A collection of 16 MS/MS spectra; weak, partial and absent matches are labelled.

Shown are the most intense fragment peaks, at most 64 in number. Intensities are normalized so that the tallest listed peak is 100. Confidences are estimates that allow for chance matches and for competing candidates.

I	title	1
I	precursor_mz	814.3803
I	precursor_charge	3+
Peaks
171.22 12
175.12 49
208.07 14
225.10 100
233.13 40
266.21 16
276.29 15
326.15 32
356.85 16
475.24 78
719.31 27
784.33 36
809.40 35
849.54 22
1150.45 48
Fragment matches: 175.12 is y1 +R | 475.24 is y3 +NW | 719.31 is y5 +ED | 1150.45 is y9 | 225.10 is b2 +SH | 326.15 is b3 +T | 809.40 is b9
Interpretation: SHTVAAQGGINAALGNMEEDNWR
Match probability: 0.90
Alternatives: none
PTMs: none | Protein match: Succinate dehydrogenase [ubiquinone] flavoprotein subunit, mitochondrial (Sdha, Q8K2B3) | Residues: 98-120

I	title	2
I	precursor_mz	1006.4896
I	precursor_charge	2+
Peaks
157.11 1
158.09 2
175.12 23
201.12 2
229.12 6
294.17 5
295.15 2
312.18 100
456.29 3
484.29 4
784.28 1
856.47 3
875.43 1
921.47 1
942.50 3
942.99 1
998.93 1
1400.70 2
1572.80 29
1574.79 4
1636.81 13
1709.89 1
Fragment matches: 175.12 is y1 +R | 312.18 is y2 +H | 229.12 is b2 +VE | 484.29 is b4 +VR | 157.11 is y1-H2O | 158.09 is y1-NH3 | 294.17 is y2-H2O | 295.15 is y2-NH3 | 1636.81 is b14-CH4SO | 201.12 is a2 | 456.29 is a4
Interpretation: VEVRPM[Oxidation]M[Oxidation]YVALTYDHR
Match probability: 0.90
Alternatives: none
PTMs: oxidation on M6 and oxidation on M7 | Protein match: Dihydrolipoyllysine-residue succinyltransferase component of 2-oxoglutarate dehydrogenase complex, mitochondrial (Dlst, Q9D2G2) | Residues: 411-426

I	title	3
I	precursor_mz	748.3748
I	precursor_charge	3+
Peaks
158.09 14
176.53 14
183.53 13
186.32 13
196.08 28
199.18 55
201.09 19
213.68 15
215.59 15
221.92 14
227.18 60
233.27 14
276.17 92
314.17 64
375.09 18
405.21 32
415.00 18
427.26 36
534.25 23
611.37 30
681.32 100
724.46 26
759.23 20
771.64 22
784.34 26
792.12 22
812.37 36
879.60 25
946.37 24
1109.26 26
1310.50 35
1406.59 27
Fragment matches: 276.17 is y2 +TR | 405.21 is y3 +E | 534.25 is y4 +E | 681.32 is y5 +F | 812.37 is y6 +M | 1406.59 is y11 | 227.18 is b2 +LL | 724.46 is b7 | 158.09 is y1-NH3 | 199.18 is a2 | 201.09 is internal AE | 314.17 is internal IAE | 427.26 is internal LIAE
Interpretation: LLIAELAISAC[Carbamidomethyl]EFMFEETR
Match probability: 0.90
Alternatives: none
PTMs: carbamidomethylation on C11 | Protein match: Long-chain specific acyl-CoA dehydrogenase, mitochondrial (Acadl, P51174) | Residues: 293-311

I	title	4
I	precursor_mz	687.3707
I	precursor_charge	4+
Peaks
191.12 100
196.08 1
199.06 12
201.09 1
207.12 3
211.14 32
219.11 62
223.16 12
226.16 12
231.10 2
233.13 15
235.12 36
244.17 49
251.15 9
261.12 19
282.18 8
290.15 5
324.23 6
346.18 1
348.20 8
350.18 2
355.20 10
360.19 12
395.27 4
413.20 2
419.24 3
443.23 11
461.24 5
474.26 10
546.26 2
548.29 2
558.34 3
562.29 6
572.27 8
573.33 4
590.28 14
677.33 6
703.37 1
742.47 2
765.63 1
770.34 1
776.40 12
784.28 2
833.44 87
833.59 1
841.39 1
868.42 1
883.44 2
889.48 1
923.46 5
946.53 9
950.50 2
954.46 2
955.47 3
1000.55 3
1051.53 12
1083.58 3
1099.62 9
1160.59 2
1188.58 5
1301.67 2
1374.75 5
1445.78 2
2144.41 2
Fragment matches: 244.17 is y2 +PK | 474.26 is y4 +TE | 833.44 is y7 +PYV | 946.53 is y8 +I | 1083.58 is y9 +H | 950.50 is y16++ | 219.11 is b2 +AF | 290.15 is b3 +A | 226.16 is y2-H2O | 355.20 is y3-H2O | 191.12 is a2 | 201.09 is internal AE | 207.12 is internal PH-CO | 211.14 is internal PI | 223.16 is internal HL-CO | 231.10 is internal TE | 233.13 is internal PY-CO | 235.12 is internal PH | 251.15 is internal HL | 261.12 is internal PY | 282.18 is internal API | 324.23 is internal PIL | 348.20 is internal LPH | 360.19 is internal PYV | 395.27 is internal APIL | 413.20 is internal FQH | 419.24 is internal PHLA | 461.24 is internal PYVT | 548.29 is internal PHLAE | 558.34 is internal PILPH | 590.28 is internal PYVTE | 677.33 is internal PHLAEE
Interpretation: AFAPILPHLAEEVFQHIPYVTEPK
Match probability: 0.90
Alternatives: none
PTMs: none | Protein match: Isoleucine--tRNA ligase, mitochondrial (Iars2, Q8BIJ6) | Residues: 833-856

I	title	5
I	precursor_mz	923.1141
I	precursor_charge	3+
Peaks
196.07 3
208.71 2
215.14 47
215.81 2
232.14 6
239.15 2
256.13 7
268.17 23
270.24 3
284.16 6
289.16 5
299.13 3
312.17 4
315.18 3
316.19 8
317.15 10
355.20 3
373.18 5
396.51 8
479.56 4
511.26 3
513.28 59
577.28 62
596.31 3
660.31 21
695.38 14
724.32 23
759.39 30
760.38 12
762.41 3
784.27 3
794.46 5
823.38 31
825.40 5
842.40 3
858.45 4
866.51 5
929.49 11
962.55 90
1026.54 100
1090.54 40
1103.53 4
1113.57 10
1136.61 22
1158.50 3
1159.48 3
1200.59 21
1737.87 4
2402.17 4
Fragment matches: 232.14 is y2 +GR | 577.28 is y5 +PTM[Oxidation] | 724.32 is y6 +M[Oxidation] | 823.38 is y7 +V | 1090.54 is y10 +PAV | 215.14 is b2 +TI | 316.19 is b3 +T | 1103.53 is b9 | 315.18 is y3-CH4SO | 513.28 is y5-CH4SO | 660.31 is y6-CH4SO | 759.39 is y7-CH4SO | 858.45 is y8-CH4SO | 929.49 is y9-CH4SO | 1026.54 is y10-CH4SO | 1113.57 is y11-CH4SO | 256.13 is internal SPA | 268.17 is internal PAV | 299.13 is internal TSQ-H2O | 317.15 is internal TSQ | 355.20 is internal SPAV
Interpretation: TITSQWKEEDATLSSPAVVM[Oxidation]PTM[Oxidation]GR
Match probability: 0.90
Alternatives: none
PTMs: oxidation on M20 and oxidation on M23 | Protein match: Methylmalonate-semialdehyde/malonate-semialdehyde dehydrogenase [acylating], mitochondrial (Aldh6a1, Q9EQ20) | Residues: 511-535

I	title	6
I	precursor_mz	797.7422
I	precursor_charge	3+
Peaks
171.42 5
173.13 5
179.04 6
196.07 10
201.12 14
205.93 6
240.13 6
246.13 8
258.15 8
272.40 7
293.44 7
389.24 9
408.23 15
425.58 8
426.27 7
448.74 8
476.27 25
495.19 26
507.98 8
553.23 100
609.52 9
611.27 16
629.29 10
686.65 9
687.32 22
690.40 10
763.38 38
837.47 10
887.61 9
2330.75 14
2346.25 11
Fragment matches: 389.24 is y3 +LEK | 476.27 is y4 +S | 690.40 is y6 +TI | 837.47 is y7 +F | 408.23 is b4 | 258.15 is y2-H2O
Interpretation: NPPVNSLSLEC[Carbamidomethyl]LTEFTISLEK
Match probability: 0.90
Alternatives: none
PTMs: carbamidomethylation on C11 | Protein match: Enoyl-CoA delta isomerase 1, mitochondrial (Eci1, P42125) | Residues: 51-71

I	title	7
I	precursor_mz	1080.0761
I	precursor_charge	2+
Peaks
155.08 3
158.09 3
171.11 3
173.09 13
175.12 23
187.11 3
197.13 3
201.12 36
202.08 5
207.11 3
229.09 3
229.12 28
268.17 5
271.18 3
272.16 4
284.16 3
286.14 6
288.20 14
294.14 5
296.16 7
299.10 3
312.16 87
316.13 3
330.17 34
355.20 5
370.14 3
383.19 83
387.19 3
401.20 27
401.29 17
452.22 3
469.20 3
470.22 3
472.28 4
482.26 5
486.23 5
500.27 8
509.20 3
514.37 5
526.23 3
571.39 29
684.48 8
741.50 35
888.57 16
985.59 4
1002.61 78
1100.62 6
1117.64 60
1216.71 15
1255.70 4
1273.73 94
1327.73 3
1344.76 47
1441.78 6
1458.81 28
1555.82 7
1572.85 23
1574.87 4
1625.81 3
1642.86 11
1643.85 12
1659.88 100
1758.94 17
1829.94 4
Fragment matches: 175.12 is y1 +R | 288.20 is y2 +L | 401.29 is y3 +L | 514.37 is y4 +L | 571.39 is y5 +G | 684.48 is y6 +L | 741.50 is y7 +G | 888.57 is y8 +F | 1002.61 is y9 +N | 1117.64 is y10 +D | 1216.71 is y11 +V | 1273.73 is y12 +G | 1344.76 is y13 +A | 1458.81 is y14 +N | 1572.85 is y15 +N | 1659.88 is y16 +S | 1758.94 is y17 +V | 229.12 is b2 +DL | 330.17 is b3 +T | 401.20 is b4 +A | 500.27 is b5 +V | 158.09 is y1-NH3 | 271.18 is y2-NH3 | 985.59 is y9-NH3 | 1100.62 is y10-NH3 | 1327.73 is y13-NH3 | 1441.78 is y14-NH3 | 1555.82 is y15-NH3 | 1642.86 is y16-NH3 | 312.16 is b3-H2O | 383.19 is b4-H2O | 482.26 is b5-H2O | 201.12 is a2 | 472.28 is a5 | 155.08 is internal TA-H2O | 171.11 is internal AV | 173.09 is internal TA | 187.11 is internal VS | 202.08 is internal SN | 229.09 is internal NN | 272.16 is internal TAV | 316.13 is internal SNN
Interpretation: DLTAVSNNAGVDNFGLGLLLR
Match probability: 0.99
Alternatives: none
PTMs: none | Protein match: Succinyl-CoA:3-ketoacid coenzyme A transferase 1, mitochondrial (Oxct1, Q9D0K2) | Residues: 84-104

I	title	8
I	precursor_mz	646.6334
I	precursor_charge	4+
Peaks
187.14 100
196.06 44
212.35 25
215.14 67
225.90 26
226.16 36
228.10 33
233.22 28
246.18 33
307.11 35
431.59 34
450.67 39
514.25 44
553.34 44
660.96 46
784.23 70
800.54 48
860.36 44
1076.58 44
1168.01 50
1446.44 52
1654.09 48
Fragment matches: 246.18 is y2 +VK | 800.54 is y8 | 215.14 is b2 +LT | 187.14 is a2
Interpretation: LTGSLSGWTSPKDVILKVAGILTVK
Match probability: 0.60
Alternatives: none

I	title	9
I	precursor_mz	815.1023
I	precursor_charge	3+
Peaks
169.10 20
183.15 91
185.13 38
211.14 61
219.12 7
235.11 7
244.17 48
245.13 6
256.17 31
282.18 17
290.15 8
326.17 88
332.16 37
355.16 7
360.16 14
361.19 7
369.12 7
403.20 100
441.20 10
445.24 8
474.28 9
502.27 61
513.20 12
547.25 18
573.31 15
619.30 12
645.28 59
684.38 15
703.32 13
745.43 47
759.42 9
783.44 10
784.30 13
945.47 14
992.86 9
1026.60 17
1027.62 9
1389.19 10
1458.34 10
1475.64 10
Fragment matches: 244.17 is y2 +PK | 745.43 is y7 | 1026.60 is y10 +PLA | 185.13 is b2 +IA | 256.17 is b3 +A | 474.28 is b5 +FA | 945.47 is b10 | 282.18 is internal PLA | 290.15 is internal AAF | 326.17 is internal DPI | 332.16 is internal PAY | 360.16 is internal DFP | 361.19 is internal AAFA | 403.20 is internal APAY | 441.20 is internal DPID | 502.27 is internal PAYAV
Interpretation: IAAFADAAVDPIDFPLAPAYAVPK
Match probability: 0.90
Alternatives: none
PTMs: none | Protein match: Acetyl-CoA acetyltransferase, mitochondrial (Acat1, Q8QZT1) | Residues: 309-332

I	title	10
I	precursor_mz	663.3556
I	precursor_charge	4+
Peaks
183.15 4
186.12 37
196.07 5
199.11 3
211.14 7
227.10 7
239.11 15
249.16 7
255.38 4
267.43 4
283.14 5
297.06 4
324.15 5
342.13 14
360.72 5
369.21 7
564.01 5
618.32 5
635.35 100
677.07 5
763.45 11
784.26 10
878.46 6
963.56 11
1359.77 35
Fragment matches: 635.35 is y5 | 763.45 is y6 +K | 963.56 is y8 +SI | 1359.77 is y12 | 186.12 is b2 +GK | 618.32 is y5-NH3 | 283.14 is b3-NH3 | 183.15 is internal PL-CO | 199.11 is internal TP | 211.14 is internal PL | 227.10 is internal PE | 239.11 is internal HT | 324.15 is internal WH | 342.13 is internal PED
Interpretation: GKNPEDLIWHTPEGISIKPLYSR
Match probability: 0.60
Alternatives: none

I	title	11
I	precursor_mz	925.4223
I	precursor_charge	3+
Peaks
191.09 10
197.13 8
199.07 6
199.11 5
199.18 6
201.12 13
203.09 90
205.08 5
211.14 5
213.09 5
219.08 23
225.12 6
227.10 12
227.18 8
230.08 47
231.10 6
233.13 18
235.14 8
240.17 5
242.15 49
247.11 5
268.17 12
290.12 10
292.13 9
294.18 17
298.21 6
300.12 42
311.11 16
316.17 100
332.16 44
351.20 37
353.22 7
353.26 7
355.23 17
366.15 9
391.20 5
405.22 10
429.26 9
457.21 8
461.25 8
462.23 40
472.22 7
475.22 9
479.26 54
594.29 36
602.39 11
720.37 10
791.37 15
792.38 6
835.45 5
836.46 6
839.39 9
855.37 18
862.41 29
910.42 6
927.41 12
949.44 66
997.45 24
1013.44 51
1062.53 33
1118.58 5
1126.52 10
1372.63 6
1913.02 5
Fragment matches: 294.18 is y2 +FK | 351.20 is y3 +G | 479.26 is y4 +Q | 594.29 is y5 +D | 855.37 is y7 +NM[Oxidation] | 1013.44 is y9 +SA | 1126.52 is y10 +L | 203.09 is b2 +MA | 316.17 is b3 +I | 429.26 is b4 +L | 720.37 is b6 +QY | 461.25 is y4-H2O | 462.23 is y4-NH3 | 791.37 is y7-CH4SO | 862.41 is y8-CH4SO | 949.44 is y9-CH4SO | 1062.53 is y10-CH4SO | 1372.63 is y12-CH4SO | 290.12 is internal SMA | 298.21 is internal AIL | 355.23 is internal ILQ | 366.15 is internal MAY | 391.20 is internal QYV | 405.22 is internal LQY
Interpretation: MAILQYVTESMAYM[Oxidation]LSANM[Oxidation]DQGFK
Match probability: 0.65
Alternatives: MAILQYVTESM[Oxidation]AYMLSANM[Oxidation]DQGFK, probability 0.25
Protein match: Very long-chain specific acyl-CoA dehydrogenase, mitochondrial (Acadvl, P50544) | Residues: 387-410

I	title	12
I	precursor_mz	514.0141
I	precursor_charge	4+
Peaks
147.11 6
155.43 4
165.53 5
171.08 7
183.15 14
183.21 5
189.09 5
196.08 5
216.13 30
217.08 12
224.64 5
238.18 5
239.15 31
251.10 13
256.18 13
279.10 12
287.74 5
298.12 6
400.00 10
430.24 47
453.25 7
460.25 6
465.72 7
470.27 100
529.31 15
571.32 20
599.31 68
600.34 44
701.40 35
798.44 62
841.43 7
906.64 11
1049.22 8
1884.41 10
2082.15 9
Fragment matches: 147.11 is y1 +K | 460.25 is y4 +GQQ | 701.40 is y6 +IQ | 798.44 is y7 +P | 256.18 is b2 +VR | 470.27 is b4 +VD | 599.31 is b5 +E | 239.15 is b2-NH3 | 453.25 is b4-NH3 | 571.32 is a5 | 216.13 is internal SK | 251.10 is internal YS | 279.10 is internal YD
Interpretation: VRVDEYDYSKPIQGQQK
Match probability: 0.90
Alternatives: none
PTMs: none | Protein match: Succinate dehydrogenase [ubiquinone] flavoprotein subunit, mitochondrial (Sdha, Q8K2B3) | Residues: 599-615

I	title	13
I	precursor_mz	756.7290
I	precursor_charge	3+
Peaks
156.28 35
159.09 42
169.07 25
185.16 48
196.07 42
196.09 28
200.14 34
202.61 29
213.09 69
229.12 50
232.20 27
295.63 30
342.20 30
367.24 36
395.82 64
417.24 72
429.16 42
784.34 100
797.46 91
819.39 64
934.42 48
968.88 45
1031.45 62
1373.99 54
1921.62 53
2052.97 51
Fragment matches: 417.24 is y4 | 819.39 is y8 | 934.42 is y9 +D | 1031.45 is y10 +P | 797.46 is b9 | 200.14 is y2-H2O | 185.16 is a2 | 342.20 is internal LLD | 429.16 is internal PDSE
Interpretation: LVGQGATAVLLDVPDSEGEAQAK
Match probability: 0.60
Alternatives: none

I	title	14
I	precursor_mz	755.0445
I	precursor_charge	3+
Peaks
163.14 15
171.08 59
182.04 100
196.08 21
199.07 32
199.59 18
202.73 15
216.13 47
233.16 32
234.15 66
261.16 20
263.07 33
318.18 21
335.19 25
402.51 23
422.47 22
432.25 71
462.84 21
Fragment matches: 234.15 is y2 +SK | 335.19 is y3 +T | 432.25 is y4 +P | 263.07 is b2 +DM[Oxidation] | 216.13 is y2-H2O | 199.07 is b2-CH4SO | 318.18 is internal VFA
Interpretation: DM[Oxidation]ASFHERPIVFALSNPTSK
Match probability: 0.60
Alternatives: none

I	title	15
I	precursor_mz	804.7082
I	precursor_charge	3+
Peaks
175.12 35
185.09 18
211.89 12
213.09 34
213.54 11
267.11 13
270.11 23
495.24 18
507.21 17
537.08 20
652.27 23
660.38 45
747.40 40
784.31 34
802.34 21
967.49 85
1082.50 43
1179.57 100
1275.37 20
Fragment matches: 175.12 is y1 +R | 660.38 is y6 | 747.40 is y7 +S | 967.49 is y9 +GY | 1082.50 is y10 +D | 1179.57 is y11 +P | 652.27 is b6 | 185.09 is internal PD-CO | 213.09 is internal PD | 267.11 is internal HE | 270.11 is internal PDG
Interpretation: EANAHEFISSFPDGYSTVVGER
Match probability: 0.90
Alternatives: none
PTMs: none | Protein match: Mitochondrial potassium channel ATP-binding subunit (Abcb8, Q9CXJ4) | Residues: 569-590

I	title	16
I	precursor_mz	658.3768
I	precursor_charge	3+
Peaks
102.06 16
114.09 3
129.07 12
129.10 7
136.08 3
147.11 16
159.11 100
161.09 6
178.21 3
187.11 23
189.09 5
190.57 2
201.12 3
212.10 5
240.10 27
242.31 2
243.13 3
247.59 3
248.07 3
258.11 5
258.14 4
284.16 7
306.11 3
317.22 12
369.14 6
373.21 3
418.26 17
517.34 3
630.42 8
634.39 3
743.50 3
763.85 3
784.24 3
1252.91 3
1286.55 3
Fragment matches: 147.11 is y1 +K | 317.22 is y3 +GI | 159.11 is y3++ | 517.34 is y5 +LS | 201.12 is b2 +LS | 129.10 is y1-H2O
Interpretation: LSIKTWQRDASAVLSGIK
Match probability: 0.60
Alternatives: none

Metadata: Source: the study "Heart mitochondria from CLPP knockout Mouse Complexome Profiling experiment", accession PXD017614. Species: Mus musculus. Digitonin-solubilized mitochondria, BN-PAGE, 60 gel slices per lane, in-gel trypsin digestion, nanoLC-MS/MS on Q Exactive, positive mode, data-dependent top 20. Peptides were generated by digestion with trypsin. Mass spectrometer: Q Exactive. Charge deconvolution was applied to those fragments whose charge was readable.